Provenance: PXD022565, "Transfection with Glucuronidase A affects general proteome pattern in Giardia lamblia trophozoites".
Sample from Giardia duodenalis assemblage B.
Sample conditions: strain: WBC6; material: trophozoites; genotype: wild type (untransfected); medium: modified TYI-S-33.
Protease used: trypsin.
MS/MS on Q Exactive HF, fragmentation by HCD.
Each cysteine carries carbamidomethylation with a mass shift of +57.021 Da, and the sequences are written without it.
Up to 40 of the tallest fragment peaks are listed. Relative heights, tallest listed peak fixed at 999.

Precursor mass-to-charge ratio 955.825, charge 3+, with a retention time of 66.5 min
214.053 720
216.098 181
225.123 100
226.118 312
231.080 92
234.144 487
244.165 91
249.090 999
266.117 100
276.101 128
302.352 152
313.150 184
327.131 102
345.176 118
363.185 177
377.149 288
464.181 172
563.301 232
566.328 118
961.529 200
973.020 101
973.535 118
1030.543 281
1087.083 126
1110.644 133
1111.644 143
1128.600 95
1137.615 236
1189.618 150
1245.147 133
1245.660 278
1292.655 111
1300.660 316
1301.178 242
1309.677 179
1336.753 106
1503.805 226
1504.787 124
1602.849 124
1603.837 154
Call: TM[Oxidation]QSQTLDQTIVSNILDRLESIESK
Est. probability: 0.99
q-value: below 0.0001
Protein match: Uncharacterized protein (QR46_4451, A0A132NNC1)
Residues: 80-104
Taxon: Giardia duodenalis
Measured neutral mass: 2864.453 Da
Ion assignments: 249.090 (b2); 234.144 (y2); 1300.660 (y23-NH3^2); 377.149 (b3); 1030.543 (y18^2); 1245.660 (y22^2+i); 1137.615 (y20^2); 563.301 (y5); 1503.805 (y13); 961.529 (y8); 313.150 (b3-CH4SO); 216.098 (internal-QS); 363.185 (y3); 464.181 (b4); 1245.147 (y22^2); 276.101 (internal-M[Oxidation]Q); 1087.083 (y19^2); 1602.849 (y14); 345.176 (y3-H2O); 973.020 (y17^2); 1128.600 (y20-H2O^2); 231.080 (b2-H2O)